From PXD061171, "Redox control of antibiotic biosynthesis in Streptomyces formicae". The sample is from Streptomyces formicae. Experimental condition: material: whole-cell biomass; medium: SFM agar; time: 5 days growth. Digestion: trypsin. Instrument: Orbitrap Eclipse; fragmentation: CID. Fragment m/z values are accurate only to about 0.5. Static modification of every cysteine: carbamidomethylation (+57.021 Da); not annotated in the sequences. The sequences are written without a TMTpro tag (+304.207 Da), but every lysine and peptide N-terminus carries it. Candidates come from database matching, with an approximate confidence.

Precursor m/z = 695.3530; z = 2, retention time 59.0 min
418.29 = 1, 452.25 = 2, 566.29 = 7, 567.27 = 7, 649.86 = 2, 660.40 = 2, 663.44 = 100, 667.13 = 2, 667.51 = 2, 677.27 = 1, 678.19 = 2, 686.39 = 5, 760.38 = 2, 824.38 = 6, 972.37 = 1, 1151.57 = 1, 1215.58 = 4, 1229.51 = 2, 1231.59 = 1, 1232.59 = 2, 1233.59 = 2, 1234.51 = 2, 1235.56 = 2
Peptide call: LGM[Oxidation]SDYLDR, highly likely
Modifications: oxidation on M3; Monoisotopic mass: 1388.6931 Da; Matched intensity: 15%; Bonds covered: 3 of 8; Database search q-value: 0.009; Order not shown by the fragments: G2-D5, Y6-D8
Assigned peaks:
566.29: y4
418.29: b1 +L
824.38: b5
1215.58: b8 +YLD
686.39: precursor-H2O^2